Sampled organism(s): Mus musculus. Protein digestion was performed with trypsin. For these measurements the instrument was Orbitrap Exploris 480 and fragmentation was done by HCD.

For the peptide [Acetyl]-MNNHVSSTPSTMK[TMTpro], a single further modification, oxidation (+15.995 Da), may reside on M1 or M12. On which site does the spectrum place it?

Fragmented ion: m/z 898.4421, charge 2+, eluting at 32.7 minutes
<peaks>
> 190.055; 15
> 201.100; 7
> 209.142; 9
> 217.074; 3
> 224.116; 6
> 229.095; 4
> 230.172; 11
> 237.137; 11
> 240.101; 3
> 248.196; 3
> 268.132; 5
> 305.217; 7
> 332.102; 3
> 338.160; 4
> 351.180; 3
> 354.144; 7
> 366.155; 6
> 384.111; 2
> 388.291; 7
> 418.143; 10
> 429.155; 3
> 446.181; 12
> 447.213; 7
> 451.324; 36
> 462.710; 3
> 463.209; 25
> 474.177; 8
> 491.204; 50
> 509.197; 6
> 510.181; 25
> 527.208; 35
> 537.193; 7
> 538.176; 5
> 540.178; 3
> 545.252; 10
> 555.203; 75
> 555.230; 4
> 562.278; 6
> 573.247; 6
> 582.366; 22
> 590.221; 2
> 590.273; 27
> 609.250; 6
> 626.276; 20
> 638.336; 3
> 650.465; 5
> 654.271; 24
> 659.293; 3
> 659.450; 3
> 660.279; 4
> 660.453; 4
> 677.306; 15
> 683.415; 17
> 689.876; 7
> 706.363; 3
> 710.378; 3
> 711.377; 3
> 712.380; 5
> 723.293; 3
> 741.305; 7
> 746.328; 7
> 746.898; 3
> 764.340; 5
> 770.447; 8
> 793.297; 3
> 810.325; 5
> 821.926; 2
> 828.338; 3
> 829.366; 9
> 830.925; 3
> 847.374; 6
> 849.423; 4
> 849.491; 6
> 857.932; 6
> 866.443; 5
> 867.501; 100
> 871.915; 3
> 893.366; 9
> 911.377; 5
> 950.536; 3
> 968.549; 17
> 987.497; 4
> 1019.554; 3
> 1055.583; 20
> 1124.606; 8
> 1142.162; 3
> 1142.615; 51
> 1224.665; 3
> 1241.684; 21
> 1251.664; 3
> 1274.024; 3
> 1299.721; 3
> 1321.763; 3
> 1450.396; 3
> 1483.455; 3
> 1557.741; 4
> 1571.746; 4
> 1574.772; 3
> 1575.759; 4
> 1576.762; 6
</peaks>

Supporting ion data: b4 at 555.203, y5 at 867.501 and y8 at 1142.615. Fit: M1, not M12. Localized to M1: [Acetyl]-M[Oxidation]NNHVSSTPSTMK[TMTpro].

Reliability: near certain, 99%
Peak annotations: y1 (451.324) | y2 (582.366) | y3 (683.415) | y4 (770.447) | y5 (867.501) | y6 (968.549) | y7 (1055.583) | y8 (1142.615) | y9 (1241.684) | y10++ (689.876) | y11++ (746.898) | b1 (190.055) | b3 (418.143) | b4 (555.203) | b5 (654.271) | b6 (741.305) | b7 (828.338) | y5-H2O (849.491) | y6-H2O (950.536) | y8-H2O (1124.606) | y9-NH3 (1224.665) | b2-CH4SO (240.101) | b3-CH4SO (354.144) | b4-CH4SO (491.204) | b4-H2O (537.193) | b4-NH3 (538.176) | b5-CH4SO (590.273) | b6-CH4SO (677.306) | b6-H2O (723.293) | b7-CH4SO (764.340) | b7-H2O (810.325) | b8-H2O (911.377) | a4 (527.208) | a5 (626.276) | precursor-CH4SO++ (866.443) | internal NN-CO (201.100) | internal HV-CO (209.142) | internal NN (229.095) | internal HV (237.137) | internal NHV (351.180) | internal NNH (366.155) | cleaved tag (305.217)